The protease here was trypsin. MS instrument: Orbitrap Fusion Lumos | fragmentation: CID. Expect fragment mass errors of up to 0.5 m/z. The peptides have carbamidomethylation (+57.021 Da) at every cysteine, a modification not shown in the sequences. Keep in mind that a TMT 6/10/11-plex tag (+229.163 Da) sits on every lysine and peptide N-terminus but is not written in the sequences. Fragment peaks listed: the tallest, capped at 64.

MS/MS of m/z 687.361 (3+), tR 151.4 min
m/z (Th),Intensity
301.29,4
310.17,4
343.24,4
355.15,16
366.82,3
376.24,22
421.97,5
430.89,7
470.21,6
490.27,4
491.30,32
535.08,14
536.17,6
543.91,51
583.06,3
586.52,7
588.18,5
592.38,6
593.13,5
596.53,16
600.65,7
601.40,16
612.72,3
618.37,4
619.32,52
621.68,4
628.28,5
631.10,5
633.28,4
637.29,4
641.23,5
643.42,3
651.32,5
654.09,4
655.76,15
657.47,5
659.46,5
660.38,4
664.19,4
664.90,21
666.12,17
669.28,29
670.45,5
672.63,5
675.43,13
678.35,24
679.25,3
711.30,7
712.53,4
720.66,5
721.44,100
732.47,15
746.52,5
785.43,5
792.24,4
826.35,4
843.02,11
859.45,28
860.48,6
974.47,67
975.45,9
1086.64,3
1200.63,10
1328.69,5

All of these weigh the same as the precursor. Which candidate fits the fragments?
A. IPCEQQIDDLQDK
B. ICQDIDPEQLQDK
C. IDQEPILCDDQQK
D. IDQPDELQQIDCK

The answer is B, ICQDIDPEQLQDK. Matched b and y ions: 11 for A, 18 for B, 4 for C and 6 for D.

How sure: confident
What each peak is:
- 310.17: y_3^2
- 343.24: b_1
- 366.82: y_4^2
- 376.24: y_1
- 491.30: y_2
- 535.08: y_7-18^2
- 543.91: y_7^2
- 601.40: y_8^2 or y_3-18
- 619.32: y_3
- 655.76: b_9-18^2
- 664.90: b_9^2
- 721.44: b_10^2
- 732.47: y_4
- 785.43: b_11^2
- 843.02: b_12^2
- 859.45: b_5 or y_12^2
- 974.47: b_6
- 975.45: b_6 M+1
- 1086.64: y_7
- 1200.63: b_8
- 1328.69: b_9